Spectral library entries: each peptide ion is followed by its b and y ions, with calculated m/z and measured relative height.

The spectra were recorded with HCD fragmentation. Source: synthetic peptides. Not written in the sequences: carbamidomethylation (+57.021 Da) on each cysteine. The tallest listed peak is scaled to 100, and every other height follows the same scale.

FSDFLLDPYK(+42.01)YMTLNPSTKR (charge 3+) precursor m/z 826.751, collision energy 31
(175.119 7) y1
(235.108 20) b2
(303.214 2) y2
(350.135 46) b3
(497.203 8) b4
(588.346 33) y5
(610.287 7) b5
(690.869 8) y11 2+
(702.389 26) y6
(723.371 2) b6
(772.401 10) y12 2+
(815.473 13) y7
(820.927 100) y13 2+
(838.398 2) b7
(878.440 36) y14 2+
(916.521 28) y8
(934.982 36) y15 2+
(991.524 17) y16 2+
(1047.562 33) y9
(1065.059 8) y17 2+
(1122.572 7) y18 2+
(1166.088 4) y19 2+
(1210.625 45) y10
(1380.730 14) y11
(1543.794 2) y12
(1640.846 10) y13
(1755.873 2) y14

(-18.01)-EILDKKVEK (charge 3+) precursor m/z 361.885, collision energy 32
(147.113 100) y1
(225.123 14) b2
(252.163 6) y4 2+
(276.155 46) y2
(316.211 68) y5 2+
(338.207 6) b3
(373.724 88) y6 2+
(375.224 50) y3
(404.750 5) b7 2+
(430.266 83) y7 2+
(469.271 7) b8 2+
(503.319 66) y4
(631.414 32) y5
(746.441 40) y6

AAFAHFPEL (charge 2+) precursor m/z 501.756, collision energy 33
(132.102 100) y1
(143.081 72) b2
(261.145 5) y2
(290.150 11) b3
(323.161 4) b6 2+
(358.197 43) y3
(361.187 5) b4
(371.687 2) b7 2+
(430.719 3) y7 2+
(436.208 1) b8 2+
(498.246 57) b5
(505.266 36) y4
(642.325 15) y5
(645.314 97) b6
(713.362 11) y6
(742.367 8) b7
(860.430 25) y7
(871.410 27) b8
(931.467 7) y8

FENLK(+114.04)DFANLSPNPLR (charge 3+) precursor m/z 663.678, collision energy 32
(175.119 7) y1
(277.118 17) b2
(288.203 1) y2
(298.679 14) y5 2+
(342.195 3) y6 2+
(385.256 15) y3
(391.161 12) b3
(499.299 7) y4
(504.245 5) b4
(540.261 1) b8 2+
(596.352 100) y5
(653.825 1) b10 2+
(683.383 66) y6
(743.394 2) y12 2+
(746.383 3) b5
(796.468 19) y7
(861.410 3) b6
(910.510 16) y8
(981.548 7) y9
(1008.479 2) b7
(1079.516 4) b8
(1128.616 3) y10
(1193.559 4) b9
(1243.643 6) y11

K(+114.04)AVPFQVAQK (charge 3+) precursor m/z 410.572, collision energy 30
(147.113 26) y1
(255.655 5) b4 2+
(275.171 15) y2
(314.182 38) b2
(329.190 3) b5 2+
(346.208 43) y3
(409.232 29) y7 2+
(413.251 100) b3
(445.277 51) y4
(510.303 41) b4
(573.336 27) y5
(657.372 31) b5
(720.404 22) y6
(785.430 7) b6
(817.457 27) y7

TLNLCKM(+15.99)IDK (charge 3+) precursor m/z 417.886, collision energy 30
(147.113 76) y1
(215.139 44) b2
(262.140 46) y2
(329.182 13) b3
(375.224 18) y3
(405.696 35) y6 2+
(462.238 45) y7 2+
(519.260 100) y8 2+
(522.259 27) y4
(575.802 44) y9 2+
(650.354 30) y5
(810.385 76) y6
(923.469 15) y7

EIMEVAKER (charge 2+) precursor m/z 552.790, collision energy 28
(175.119 14) y1
(243.134 38) b2
(304.162 5) y2
(366.206 8) y6 2+
(374.174 8) b3
(431.726 76) y7 2+
(488.268 22) y8 2+
(503.217 11) b4
(503.294 54) y4
(602.362 51) y5
(731.405 59) y6
(862.445 100) y7
(930.460 3) b8

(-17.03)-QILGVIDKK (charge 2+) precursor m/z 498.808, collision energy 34
(147.113 19) y1
(225.123 7) b2
(252.163 1) y4 2+
(275.208 100) y2
(301.697 6) y5 2+
(330.208 22) y6 2+
(338.207 58) b3
(386.750 55) y7 2+
(390.235 40) y3
(395.229 68) b4
(494.297 15) b5
(503.319 72) y4
(602.387 21) y5
(607.381 1) b6
(659.409 100) y6
(772.493 16) y7

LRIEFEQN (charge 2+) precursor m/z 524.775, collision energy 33
(133.061 58) y1
(261.119 9) y2
(270.192 13) b2
(383.277 6) b3
(394.719 3) b6 2+
(468.233 3) y7 2+
(512.319 66) b4
(659.388 62) b5
(788.430 100) b6
(916.489 46) b7

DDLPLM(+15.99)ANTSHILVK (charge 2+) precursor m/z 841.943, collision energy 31
(147.113 15) y1
(231.061 15) b2
(246.181 17) y2
(344.145 12) b3
(359.265 17) y3
(441.198 14) b4
(472.349 8) y4
(554.282 5) b5
(565.305 18) y10 2+
(609.408 7) y5
(621.847 10) y11 2+
(662.814 1) b12 2+
(670.374 100) y12 2+
(696.440 8) y6
(701.317 2) b6
(726.916 14) y13 2+
(772.355 1) b7
(797.488 10) y7
(911.531 19) y8
(982.568 35) y9
(1129.603 27) y10
(1211.536 1) b11
(1242.688 9) y11
(1324.620 3) b12
(1339.740 18) y12
(1437.704 3) b13
(1536.773 2) b14

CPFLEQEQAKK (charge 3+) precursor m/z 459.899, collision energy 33
(147.113 47) y1
(237.655 2) y4 2+
(258.091 10) b2
(275.208 24) y2
(346.245 30) y3
(366.206 4) y6 2+
(405.159 100) b3
(430.727 6) y7 2+
(474.303 22) y4
(487.269 28) y8 2+
(518.243 47) b4
(560.803 26) y9 2+
(603.346 66) y5
(609.330 29) y10 2+
(647.286 32) b5
(731.405 22) y6
(775.344 6) b6
(860.447 28) y7
(973.531 13) y8
(1120.600 6) y9

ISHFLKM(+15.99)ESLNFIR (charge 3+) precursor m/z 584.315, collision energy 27
(175.119 21) y1
(201.123 21) b2
(288.203 11) y2
(338.182 37) b3
(435.271 26) y3
(437.236 5) b7 2+
(485.251 26) b4
(501.758 21) b8 2+
(513.258 21) y8 2+
(545.273 32) b9 2+
(549.314 84) y4
(577.305 26) y9 2+
(598.335 26) b5
(633.847 37) y10 2+
(658.837 5) b11 2+
(662.398 47) y5
(707.382 100) y11 2+
(726.430 16) b6
(732.371 5) b12 2+
(749.430 58) y6
(775.911 58) y12 2+
(878.473 42) y7
(1025.508 16) y8

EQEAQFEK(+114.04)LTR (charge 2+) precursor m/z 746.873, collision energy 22
(175.119 18) y1
(258.108 31) b2
(276.167 29) y2
(387.151 21) b3
(389.251 23) y3
(458.188 14) b4
(553.801 10) y8 2+
(586.247 18) b5
(618.323 39) y9 2+
(631.389 28) y4
(682.352 14) y10 2+
(733.315 9) b6
(760.431 56) y5
(862.358 8) b7
(907.500 100) y6
(1035.558 64) y7
(1106.595 56) y8
(1217.580 14) b9
(1235.638 43) y9